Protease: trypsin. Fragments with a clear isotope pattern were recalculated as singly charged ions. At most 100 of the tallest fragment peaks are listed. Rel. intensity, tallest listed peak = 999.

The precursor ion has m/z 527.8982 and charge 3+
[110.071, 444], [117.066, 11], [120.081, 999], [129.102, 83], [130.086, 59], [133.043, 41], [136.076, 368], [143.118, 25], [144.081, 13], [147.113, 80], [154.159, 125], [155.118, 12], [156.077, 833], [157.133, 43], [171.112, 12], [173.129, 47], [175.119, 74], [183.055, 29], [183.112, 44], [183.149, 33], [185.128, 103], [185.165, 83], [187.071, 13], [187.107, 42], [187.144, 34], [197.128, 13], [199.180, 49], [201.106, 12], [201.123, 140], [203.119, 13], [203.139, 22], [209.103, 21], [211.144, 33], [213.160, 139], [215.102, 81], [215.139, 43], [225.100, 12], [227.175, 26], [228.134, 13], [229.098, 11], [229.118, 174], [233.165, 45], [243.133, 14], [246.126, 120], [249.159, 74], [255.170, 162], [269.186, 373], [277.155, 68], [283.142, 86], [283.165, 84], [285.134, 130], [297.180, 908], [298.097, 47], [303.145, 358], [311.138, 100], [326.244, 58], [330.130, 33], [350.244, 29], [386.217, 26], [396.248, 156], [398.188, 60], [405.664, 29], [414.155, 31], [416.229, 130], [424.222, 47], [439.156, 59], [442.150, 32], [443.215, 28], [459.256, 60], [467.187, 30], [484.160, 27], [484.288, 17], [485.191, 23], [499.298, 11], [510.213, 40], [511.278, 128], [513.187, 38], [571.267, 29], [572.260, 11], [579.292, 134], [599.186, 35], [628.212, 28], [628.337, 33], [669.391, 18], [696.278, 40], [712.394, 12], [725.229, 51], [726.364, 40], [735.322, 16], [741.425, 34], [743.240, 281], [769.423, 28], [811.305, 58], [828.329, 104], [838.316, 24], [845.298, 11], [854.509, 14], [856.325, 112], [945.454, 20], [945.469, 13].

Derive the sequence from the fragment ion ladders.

For precursor m/z 527.8982 and charge 3+: neutral mass 1580.673 Da.

The y ladder begins at 19.018 (water plus a proton) and is read from the C-terminus:
y1 156.077: +137.059 = H
y2 303.145: +147.068 = F
y3 416.229: +113.084 = L/I
y4 579.292: +163.063 = Y
y5 726.364: +147.072 = F
Remaining mass between the last y ion and MH+: 855.32 = an unassigned stretch

We read the b series from the N-terminus, starting from a proton (1.007):
b 442.150: +441.143 = an unassigned stretch
b 513.187: +71.037 = A
b 628.212: +115.025 = D
b 743.240: +115.028 = D
b 856.325: +113.085 = L/I

Partial sequence: [441.143 Da]ADDLFYLFH. L is written for L/I.

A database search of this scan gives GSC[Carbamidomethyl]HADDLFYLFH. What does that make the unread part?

GSC[Carbamidomethyl]H accounts for the 441.143 gap (calc. 441.143).
The whole peptide comes to 1580.672 Da, against 1580.673 measured.

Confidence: 99%
Annotation: H immonium 110.07 | a2 117.07 | F immonium 120.08 | C(cam) immonium 133.04 | Y immonium 136.08 | y1 156.08 | AD internal 187.07 | DL-CO internal 201.12 | HA internal 209.10 | DL internal 229.12 | YL-CO internal 249.16 | YL internal 277.16 | FY-CO internal 283.14 | y2-H2O 285.13 | C[Carbamidomethyl]H internal 298.10 | y2 303.15 | FY internal 311.14 | a4 414.16 | y3 416.23 | LFY internal 424.22 | HADD internal 439.16 | b4 442.15 | C[Carbamidomethyl]HAD internal 484.16 | a5 485.19 | b5 513.19 | y4 579.29 | b6 628.21 | b7-H2O 725.23 | y5 726.36 | b7 743.24 | a8 828.33 | b8-H2O 838.32 | b8 856.33